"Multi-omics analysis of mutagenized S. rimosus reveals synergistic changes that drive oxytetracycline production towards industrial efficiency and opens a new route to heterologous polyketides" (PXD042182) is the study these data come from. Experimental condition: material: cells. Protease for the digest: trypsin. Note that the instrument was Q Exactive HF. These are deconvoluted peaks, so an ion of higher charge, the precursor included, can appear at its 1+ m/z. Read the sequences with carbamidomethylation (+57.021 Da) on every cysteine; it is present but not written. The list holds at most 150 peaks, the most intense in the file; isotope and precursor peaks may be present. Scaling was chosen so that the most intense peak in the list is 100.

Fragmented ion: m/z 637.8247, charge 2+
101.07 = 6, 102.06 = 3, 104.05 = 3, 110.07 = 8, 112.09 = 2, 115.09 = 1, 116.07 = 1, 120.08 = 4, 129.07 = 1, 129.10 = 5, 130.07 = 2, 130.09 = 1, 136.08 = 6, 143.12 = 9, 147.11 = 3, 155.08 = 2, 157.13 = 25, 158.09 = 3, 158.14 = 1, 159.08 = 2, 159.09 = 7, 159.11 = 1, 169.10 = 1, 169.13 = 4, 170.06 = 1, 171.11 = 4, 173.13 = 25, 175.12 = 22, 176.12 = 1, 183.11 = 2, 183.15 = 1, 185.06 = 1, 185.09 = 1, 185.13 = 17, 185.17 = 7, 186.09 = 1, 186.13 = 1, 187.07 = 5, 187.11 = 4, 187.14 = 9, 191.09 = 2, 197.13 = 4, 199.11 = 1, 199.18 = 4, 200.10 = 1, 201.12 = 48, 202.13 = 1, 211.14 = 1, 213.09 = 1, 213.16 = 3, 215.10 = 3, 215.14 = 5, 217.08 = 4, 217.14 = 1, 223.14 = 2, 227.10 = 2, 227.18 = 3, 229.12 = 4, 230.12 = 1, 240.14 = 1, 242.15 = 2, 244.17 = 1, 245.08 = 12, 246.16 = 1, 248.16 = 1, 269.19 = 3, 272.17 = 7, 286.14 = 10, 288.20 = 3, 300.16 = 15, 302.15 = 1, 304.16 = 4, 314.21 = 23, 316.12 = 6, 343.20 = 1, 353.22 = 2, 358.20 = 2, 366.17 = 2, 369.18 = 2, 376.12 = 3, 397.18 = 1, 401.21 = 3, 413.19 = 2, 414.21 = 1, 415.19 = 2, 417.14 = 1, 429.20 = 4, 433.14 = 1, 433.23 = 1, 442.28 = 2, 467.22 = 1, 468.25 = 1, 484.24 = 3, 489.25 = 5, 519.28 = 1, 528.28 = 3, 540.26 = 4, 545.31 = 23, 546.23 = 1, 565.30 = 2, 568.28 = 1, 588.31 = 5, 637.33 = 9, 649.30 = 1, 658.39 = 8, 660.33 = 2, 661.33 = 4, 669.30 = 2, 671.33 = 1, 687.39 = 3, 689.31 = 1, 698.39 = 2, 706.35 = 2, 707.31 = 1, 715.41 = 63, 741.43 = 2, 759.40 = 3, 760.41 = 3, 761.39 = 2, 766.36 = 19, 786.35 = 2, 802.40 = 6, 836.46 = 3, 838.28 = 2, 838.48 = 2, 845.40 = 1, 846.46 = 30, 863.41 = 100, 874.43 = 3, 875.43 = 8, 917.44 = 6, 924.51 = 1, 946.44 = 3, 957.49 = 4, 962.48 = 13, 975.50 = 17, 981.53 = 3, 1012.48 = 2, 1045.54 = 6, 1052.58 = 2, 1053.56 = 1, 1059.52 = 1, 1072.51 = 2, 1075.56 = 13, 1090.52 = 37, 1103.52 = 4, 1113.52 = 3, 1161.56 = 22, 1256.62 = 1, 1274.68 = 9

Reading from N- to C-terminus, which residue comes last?
Arginine, i.e. R.

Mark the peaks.
175.12: y1, 304.16: y2, 545.31: y4, 658.39: y5, 715.41: y6, 846.46: y7, 975.50: y8, 1090.52: y9, 1161.56: y10, 185.13: b2, 300.16: b3, 429.20: b4, 158.09: y1-17, 414.21: y3-18, 415.19: y3-17, 528.28: y4-17, 698.39: y6-17, 957.49: y8-18, 1072.51: y9-18, 157.13: a2, 302.15: int MGL, 316.12: int ADE, 376.12: int DEM, 433.14: int DEMG, 101.07: immonium Q, 102.06: immonium E, 104.05: immonium M, 112.09: immonium R-17, 158.14: a2 M+1, 176.12: y1 M+1, 186.13: b2 M+1

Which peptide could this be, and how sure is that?
* LADEMGLLQER, near certain, 99%

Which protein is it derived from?
ATP synthase subunit beta (atpD, A0ABY3YZ45), residues 289 to 299.

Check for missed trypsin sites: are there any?
None were missed.

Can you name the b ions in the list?
b2, b3 and b4.